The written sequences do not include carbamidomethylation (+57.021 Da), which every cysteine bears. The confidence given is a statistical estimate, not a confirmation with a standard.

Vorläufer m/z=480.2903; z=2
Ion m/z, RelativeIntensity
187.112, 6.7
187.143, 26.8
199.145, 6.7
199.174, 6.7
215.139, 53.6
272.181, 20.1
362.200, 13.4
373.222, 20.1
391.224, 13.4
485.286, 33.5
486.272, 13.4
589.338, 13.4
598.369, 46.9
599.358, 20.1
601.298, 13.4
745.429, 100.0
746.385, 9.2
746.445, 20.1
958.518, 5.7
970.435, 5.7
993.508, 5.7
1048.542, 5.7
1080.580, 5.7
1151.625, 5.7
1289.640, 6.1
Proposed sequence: TLFIGGVPR, 65% / TLFLGGVPR, 25%
I/L variants: identical fragment masses.
What each peak is, taking the likeliest candidate:
187.143: a2
215.139: b2
373.222: y7++
485.286: y5
589.338: b6
598.369: y6
745.429: y7

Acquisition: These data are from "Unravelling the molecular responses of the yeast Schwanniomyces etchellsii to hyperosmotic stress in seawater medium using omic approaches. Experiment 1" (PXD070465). Conditions of this sample: organism: Schwanniomyces etchellsii; strain: CECT 11406; material: yeast cells. Protease: trypsin. Mass spectrometer: TripleTOF 6600+.